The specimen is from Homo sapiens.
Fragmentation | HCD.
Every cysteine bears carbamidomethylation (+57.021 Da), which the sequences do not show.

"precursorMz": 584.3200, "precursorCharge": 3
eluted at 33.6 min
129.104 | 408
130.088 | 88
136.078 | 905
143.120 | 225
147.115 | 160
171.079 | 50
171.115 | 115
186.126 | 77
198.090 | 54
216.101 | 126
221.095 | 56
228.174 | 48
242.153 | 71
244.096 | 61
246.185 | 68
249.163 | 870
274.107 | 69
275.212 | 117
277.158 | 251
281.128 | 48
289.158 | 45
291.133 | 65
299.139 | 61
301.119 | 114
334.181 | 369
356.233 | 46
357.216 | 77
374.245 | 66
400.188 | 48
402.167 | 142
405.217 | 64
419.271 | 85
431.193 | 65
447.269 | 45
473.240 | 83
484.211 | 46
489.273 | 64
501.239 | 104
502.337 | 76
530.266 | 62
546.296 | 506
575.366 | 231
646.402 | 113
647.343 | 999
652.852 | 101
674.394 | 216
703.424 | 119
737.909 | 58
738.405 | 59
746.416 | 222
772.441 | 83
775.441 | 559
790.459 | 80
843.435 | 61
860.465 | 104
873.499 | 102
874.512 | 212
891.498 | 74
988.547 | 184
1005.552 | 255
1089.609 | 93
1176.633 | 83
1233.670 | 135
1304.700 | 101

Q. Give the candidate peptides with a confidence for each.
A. LYGIAGSTNVTGDQVKK
P(correct): 99%

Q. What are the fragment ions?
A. y1 +K at 147.115, y2 +K at 275.212, y4 +QV at 502.337, y6 +GD at 674.394, y7 +T at 775.441, y8 +V at 874.512, y9 +N at 988.547, y10 +T at 1089.609, y11 +S at 1176.633, y12 +G at 1233.670, y13 +A at 1304.700, y13^2+ at 652.852, y15^2+ +GI at 737.909, b2 +LY at 277.158, b3 +G at 334.181, b4 +I at 447.269, y1-H2O at 129.104, y1-NH3 at 130.088, a2 at 249.163, a4 at 419.271, int(GI-CO) at 143.120, int(GI) at 171.115, int(TN-H2O) at 198.090, int(TN) at 216.101, int(YG) at 221.095, int(VK) at 228.174, int(GIA) at 242.153, int(DQ) at 244.096, int(TGD) at 274.107, int(GDQ) at 301.119, int(QVK) at 356.233, int(GDQV) at 400.188, int(TGDQ) at 402.167, int(YGIA) at 405.217, immonium Y at 136.078, y15^2+ iso1 at 738.405